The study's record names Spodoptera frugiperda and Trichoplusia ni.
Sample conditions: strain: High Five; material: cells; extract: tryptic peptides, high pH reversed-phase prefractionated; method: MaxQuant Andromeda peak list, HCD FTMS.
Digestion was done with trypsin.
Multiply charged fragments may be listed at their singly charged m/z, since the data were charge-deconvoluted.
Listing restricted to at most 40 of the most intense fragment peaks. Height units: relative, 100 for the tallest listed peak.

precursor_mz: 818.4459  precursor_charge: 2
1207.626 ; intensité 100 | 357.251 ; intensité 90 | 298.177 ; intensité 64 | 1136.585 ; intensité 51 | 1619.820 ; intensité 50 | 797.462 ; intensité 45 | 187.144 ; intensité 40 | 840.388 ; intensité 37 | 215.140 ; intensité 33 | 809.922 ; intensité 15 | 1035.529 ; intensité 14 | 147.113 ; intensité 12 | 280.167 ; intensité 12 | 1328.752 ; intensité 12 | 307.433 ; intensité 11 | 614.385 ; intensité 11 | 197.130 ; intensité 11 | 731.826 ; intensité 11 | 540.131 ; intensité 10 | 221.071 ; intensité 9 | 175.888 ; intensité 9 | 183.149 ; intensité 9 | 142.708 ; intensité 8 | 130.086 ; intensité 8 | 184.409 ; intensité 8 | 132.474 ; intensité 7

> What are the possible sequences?
LTTIATYEESGLPIK
Match confidence: near certain, 99%

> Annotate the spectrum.
1207.63 y11 | 357.25 y3 | 298.18 b3-H2O | 1136.59 y10 | 187.14 a2 | 215.14 b2 | 809.92 prec-NH3++ | 1035.53 y9 | 147.11 y1 | 614.39 y6 | 197.13 b2-H2O | 130.09 y1-NH3

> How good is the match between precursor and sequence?
Error in ppm: +0.3 (calculated m/z 818.4456).